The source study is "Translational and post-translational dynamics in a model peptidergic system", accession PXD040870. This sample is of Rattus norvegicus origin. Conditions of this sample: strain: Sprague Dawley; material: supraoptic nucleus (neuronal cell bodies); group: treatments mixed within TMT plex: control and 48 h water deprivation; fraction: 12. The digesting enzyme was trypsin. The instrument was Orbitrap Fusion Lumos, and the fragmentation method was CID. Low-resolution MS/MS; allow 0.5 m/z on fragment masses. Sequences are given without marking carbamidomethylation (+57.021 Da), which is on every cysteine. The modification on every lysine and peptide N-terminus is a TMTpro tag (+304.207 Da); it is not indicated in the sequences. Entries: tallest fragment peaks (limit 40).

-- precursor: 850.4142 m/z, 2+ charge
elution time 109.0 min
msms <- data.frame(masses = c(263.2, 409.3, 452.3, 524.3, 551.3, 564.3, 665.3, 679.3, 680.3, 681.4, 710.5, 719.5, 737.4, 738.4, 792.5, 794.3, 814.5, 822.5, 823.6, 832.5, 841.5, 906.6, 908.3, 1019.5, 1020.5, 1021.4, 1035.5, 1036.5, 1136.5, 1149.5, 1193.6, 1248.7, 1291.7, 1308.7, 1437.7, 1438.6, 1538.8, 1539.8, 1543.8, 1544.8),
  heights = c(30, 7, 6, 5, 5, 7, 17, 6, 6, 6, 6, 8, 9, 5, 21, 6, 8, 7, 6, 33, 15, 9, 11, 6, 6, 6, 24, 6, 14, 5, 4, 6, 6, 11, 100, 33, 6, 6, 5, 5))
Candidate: TCLLNETGDEPF 99%
Formula: C67[13C]7H115N15[15N]2O26S
Calculated monoisotopic mass: 1698.8095 Da
Intensity explained: 67%
From protein: Glutamine synthetase (Glul, P09606)
Location: 358-369
Taxon: Rattus norvegicus
Order taken from the database: T1-L3, P11-F12
Explained peaks:
263.2 y(2)
564.3 y(5)
665.3 y(6)
679.3 b(3)
792.5 b(4)
794.3 y(7)
841.5 precursor-H2O^2+
906.6 b(5)
908.3 y(8)
1021.4 y(9)
1035.5 b(6)
1036.5 b(6) isotope
1136.5 b(7)
1193.6 b(8)
1291.7 b(9)-NH3
1308.7 b(9)
1437.7 b(10)
1438.6 b(10) isotope